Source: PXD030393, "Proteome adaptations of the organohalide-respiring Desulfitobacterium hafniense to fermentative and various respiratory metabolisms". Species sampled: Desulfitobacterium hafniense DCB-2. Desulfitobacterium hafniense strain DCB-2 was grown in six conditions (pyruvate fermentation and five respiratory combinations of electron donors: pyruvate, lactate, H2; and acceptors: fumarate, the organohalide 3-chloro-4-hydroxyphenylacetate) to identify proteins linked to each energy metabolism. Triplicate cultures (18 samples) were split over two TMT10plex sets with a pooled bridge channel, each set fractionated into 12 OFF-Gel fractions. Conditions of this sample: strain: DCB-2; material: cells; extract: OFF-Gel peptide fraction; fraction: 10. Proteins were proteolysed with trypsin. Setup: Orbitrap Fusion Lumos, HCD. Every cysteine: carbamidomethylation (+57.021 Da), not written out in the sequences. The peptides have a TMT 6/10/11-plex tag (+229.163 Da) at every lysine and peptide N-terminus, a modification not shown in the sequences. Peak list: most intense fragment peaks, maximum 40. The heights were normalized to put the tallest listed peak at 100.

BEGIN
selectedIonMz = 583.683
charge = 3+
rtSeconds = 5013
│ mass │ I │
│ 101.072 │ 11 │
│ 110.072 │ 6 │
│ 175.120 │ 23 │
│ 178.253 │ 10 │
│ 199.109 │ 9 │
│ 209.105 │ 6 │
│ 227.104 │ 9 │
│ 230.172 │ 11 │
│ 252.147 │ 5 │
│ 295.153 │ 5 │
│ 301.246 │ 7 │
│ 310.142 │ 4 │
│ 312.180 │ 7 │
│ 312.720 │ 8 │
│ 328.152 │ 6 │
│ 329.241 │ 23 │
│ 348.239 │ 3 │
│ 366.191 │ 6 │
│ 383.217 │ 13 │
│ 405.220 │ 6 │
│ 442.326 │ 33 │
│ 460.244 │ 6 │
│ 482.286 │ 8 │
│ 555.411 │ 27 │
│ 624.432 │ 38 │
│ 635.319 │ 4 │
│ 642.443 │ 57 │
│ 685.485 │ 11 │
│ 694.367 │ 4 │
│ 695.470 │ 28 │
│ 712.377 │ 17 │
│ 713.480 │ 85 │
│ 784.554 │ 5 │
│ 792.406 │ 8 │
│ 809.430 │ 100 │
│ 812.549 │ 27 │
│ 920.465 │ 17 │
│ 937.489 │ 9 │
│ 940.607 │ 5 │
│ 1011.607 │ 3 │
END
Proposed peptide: VILSAVQPETVAHR (99%)
Monoisotopic mass: 1748.0148 Da; Share of listed intensity explained: 96%; Cleavages seen: 12 of 13; Protein's organism: Desulfitobacterium hafniense; Stretches of unproven order: E9-T10
Explained peaks:
y1: 175.120
y2: 312.180
y3: 383.217
y4: 482.286
y6: 712.377
y7: 809.430
y7^2: 405.220
y8: 937.489
b1: 329.241
b2: 442.326
b3: 555.411
b4: 642.443
b5: 713.480
b6: 812.549
b7: 940.607
y2-17: 295.153
y3-17: 366.191
y6-18: 694.367
y7-17: 792.406
y8-17: 920.465
y8-18^2: 460.244
b4-18: 624.432
b5-18: 695.470
a1: 301.246
a5: 685.485
a6: 784.554
int. PE-28: 199.109
int. AH: 209.105
int. PE: 227.104
int. PET-18: 310.142
int. PET: 328.152
int. PETVAH: 635.319
Q immonium: 101.072
H immonium: 110.072
intact tag: 230.172